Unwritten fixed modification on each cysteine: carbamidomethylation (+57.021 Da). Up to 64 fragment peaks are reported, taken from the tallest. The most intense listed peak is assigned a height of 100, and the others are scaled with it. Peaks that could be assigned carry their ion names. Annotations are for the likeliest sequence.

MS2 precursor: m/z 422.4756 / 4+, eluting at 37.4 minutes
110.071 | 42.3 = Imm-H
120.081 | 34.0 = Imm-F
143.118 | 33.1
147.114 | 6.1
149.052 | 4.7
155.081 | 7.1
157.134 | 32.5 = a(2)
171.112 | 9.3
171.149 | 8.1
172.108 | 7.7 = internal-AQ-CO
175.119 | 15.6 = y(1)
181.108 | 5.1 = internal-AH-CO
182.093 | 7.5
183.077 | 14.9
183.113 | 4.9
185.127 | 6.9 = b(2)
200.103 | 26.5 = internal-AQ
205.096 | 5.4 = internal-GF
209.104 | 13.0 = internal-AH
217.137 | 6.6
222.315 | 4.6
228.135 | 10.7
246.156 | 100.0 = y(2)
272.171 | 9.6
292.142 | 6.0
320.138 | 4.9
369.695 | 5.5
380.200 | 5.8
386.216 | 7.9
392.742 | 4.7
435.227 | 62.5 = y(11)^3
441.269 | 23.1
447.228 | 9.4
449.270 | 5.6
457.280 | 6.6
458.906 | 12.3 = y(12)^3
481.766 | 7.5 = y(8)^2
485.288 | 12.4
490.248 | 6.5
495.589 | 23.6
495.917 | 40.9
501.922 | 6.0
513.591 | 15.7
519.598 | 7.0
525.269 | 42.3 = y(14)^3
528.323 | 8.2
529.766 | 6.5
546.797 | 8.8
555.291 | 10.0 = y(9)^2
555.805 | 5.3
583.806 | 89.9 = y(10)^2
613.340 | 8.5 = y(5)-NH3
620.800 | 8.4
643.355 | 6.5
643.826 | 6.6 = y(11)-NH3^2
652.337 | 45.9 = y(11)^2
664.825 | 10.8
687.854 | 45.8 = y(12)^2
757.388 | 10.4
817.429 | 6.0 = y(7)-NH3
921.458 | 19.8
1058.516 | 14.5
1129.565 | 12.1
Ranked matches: {"LAQAHGFQGFLRDAR": "99%"}
Modifications: none
Chemical formula: C75H115N25O20
Monoisotopic mass: 1685.8750 Da
Intensity explained: 59%
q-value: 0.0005
Order not shown by the fragments: Q8-D13

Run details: Species in the dataset: Homo sapiens and Mus musculus. Sample conditions: strain: C57BL/6; material: cerebellum; genotype: wild type; extract: whole tissue lysate (8 M urea); method: Orbitrap Exploris 480. The digest was prepared with trypsin. Fragmentation was done with HCD.